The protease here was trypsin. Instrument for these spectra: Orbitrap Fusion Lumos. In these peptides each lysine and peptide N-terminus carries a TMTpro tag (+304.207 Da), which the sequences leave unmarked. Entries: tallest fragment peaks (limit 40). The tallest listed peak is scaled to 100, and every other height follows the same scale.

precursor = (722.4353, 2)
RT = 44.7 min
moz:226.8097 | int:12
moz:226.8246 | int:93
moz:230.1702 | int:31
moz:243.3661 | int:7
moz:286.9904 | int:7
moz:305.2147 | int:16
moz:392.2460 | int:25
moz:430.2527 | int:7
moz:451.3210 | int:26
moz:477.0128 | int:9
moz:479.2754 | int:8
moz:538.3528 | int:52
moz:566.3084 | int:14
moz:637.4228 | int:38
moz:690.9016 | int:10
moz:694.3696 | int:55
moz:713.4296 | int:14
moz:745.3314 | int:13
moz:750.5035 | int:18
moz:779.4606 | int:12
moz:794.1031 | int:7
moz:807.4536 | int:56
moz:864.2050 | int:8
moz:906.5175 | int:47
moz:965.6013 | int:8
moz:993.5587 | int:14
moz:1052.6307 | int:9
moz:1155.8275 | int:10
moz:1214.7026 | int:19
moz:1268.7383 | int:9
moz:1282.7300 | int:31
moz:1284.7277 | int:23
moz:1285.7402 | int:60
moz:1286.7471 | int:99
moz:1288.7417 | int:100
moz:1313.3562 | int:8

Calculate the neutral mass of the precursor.
It is 1442.856 Da, since (m/z − 1.00728) × 2 gives that value.

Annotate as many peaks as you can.
y1+ 451.3210
y2+ 538.3528
y3+ 637.4228
y4+ 750.5035
y6+ 965.6013
y7+ 1052.6307
b1+ 392.2460
b2+ 479.2754
b3+ 566.3084
b4+ 694.3696
b5+ 807.4536
b6+ 906.5175
b7+ 993.5587
a5+ 779.4606
precursor-H2O++ 713.4296
cleaved tag 305.2147

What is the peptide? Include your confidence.
SSSQIVSK
Match probability: 99%
Could also be: none

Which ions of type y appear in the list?
y1, y2, y3, y4, y6 and y7.

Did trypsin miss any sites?
None.